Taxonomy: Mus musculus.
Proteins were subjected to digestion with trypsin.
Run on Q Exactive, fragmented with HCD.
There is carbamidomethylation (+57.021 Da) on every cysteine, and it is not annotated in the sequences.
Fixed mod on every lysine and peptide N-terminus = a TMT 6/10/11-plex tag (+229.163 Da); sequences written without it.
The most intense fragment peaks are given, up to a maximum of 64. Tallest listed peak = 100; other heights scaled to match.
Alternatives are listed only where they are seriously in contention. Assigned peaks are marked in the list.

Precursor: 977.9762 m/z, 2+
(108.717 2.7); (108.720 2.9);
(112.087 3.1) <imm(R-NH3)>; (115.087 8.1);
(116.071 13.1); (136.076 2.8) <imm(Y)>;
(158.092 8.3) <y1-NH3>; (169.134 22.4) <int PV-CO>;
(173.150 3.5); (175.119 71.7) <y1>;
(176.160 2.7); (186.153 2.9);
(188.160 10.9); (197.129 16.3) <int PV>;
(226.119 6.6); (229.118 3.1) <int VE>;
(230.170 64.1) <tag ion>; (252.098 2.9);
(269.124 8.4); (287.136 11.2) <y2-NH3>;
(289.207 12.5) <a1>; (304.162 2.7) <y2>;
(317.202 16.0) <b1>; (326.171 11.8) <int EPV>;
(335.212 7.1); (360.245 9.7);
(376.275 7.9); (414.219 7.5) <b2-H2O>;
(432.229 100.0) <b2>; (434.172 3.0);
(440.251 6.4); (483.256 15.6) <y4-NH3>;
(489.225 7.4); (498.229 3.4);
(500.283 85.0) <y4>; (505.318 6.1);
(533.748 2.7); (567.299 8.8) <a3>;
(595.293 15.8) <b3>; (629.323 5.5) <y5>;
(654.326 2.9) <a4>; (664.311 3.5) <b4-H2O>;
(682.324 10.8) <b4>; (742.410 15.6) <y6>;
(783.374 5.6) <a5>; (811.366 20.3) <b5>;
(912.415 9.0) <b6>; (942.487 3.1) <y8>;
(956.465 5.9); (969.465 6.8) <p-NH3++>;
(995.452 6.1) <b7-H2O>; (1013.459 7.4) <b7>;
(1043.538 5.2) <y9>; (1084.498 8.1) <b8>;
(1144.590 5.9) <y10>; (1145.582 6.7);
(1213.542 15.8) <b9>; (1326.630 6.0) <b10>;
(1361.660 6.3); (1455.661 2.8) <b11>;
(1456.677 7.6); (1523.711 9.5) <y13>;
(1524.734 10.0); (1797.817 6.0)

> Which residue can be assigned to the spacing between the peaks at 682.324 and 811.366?
A residue mass of 129.043, that of glutamate (E), matches the observed gap of 129.042.

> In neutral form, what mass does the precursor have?
Take the m/z, subtract 1.00728, multiply what remains by 2, and you get 1953.938 Da.

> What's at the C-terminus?
R, arginine.

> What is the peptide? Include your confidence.
SDYSETTAEIEPVER
Reliability: 0.99
Alternatives: -

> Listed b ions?
b1, b2, b3, b4, b5, b6, b7, b8, b9, b10 and b11.